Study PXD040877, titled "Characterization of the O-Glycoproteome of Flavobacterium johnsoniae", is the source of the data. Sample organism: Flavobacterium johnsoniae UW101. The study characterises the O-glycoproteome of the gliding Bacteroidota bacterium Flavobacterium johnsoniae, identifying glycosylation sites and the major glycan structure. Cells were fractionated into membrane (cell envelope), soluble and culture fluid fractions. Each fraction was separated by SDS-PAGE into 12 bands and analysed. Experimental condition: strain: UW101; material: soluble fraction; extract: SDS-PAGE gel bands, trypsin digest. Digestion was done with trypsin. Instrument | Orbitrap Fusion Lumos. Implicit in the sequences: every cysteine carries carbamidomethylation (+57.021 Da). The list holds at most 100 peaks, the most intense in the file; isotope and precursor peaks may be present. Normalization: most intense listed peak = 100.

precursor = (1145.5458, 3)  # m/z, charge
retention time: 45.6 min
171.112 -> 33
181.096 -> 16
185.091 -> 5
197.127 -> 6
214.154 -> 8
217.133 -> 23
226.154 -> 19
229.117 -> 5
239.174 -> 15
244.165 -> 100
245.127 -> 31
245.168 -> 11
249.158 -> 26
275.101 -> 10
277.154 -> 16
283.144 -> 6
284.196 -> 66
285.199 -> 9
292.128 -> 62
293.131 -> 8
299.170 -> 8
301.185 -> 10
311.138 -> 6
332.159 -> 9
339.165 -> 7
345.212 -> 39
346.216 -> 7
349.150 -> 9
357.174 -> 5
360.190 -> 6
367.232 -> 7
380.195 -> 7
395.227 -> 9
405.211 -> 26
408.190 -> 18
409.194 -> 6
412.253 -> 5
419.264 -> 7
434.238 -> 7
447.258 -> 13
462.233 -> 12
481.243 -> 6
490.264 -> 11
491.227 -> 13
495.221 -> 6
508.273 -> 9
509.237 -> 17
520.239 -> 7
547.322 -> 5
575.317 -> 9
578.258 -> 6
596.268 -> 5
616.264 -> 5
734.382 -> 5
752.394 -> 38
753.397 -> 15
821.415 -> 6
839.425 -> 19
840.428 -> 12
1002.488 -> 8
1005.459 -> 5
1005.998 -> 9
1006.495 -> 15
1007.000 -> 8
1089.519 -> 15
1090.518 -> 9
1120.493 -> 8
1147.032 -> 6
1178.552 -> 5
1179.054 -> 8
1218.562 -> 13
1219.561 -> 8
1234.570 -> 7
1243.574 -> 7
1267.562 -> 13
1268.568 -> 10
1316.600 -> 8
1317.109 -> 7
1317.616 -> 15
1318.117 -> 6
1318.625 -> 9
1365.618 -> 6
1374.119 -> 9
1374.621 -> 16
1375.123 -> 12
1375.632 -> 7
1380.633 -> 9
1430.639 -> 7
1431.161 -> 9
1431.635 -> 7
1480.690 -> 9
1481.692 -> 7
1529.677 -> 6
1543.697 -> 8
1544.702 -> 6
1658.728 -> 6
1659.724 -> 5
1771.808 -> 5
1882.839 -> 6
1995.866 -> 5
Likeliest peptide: GIIYQIDFETEDNRLFYVESYSPFYTPK (0.99)
Modifications: none | Theoretical neutral mass: 3433.6394 Da | Cleavages seen: 17 of 27 | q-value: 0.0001 | Protein match: Homogentisate 1,2-dioxygenase (Fjoh_0728, A5FM05) | Position in protein: 154-181
Marked peaks: 171.112: b2, 226.154: y2-H2O, 244.165: y2, 245.168: y2 M+1, 284.196: b3, 285.199: b3 M+1, 332.159: SPF internal, 345.212: y3, 346.216: y3 M+1, 357.174: QID internal, 405.211: IYQ internal, 408.190: PFY internal, 409.194: PFY internal M+1, 419.264: a4, 447.258: b4, 490.264: y4-H2O, 495.221: YSPF internal, 508.273: y4, 509.237: PFYT internal, 520.239: YQID internal, 547.322: a5, 575.317: b5, 734.382: y6-H2O, 752.394: y6, 753.397: y6 M+1, 821.415: y7-H2O, 839.425: y7, 840.428: y7 M+1, 1002.488: y8, 1005.998: y16++, 1006.495: y16++ M+1, 1007.000: y16++ M+2, 1089.519: y9, 1090.518: y9 M+1, 1178.552: y19++, 1179.054: y19++ M+1, 1218.562: y10, 1219.561: y10 M+1, 1234.570: y20-NH3++, 1316.600: y21++, 1317.109: y21++ M+1, 1317.616: y21++ M+2, 1318.117: y21++ M+3, 1365.618: y22-NH3++, 1374.119: y22++, 1374.621: y22++ M+1, 1375.123: y22++ M+2, 1375.632: y22++ M+3, 1480.690: y12, 1481.692: y12 M+1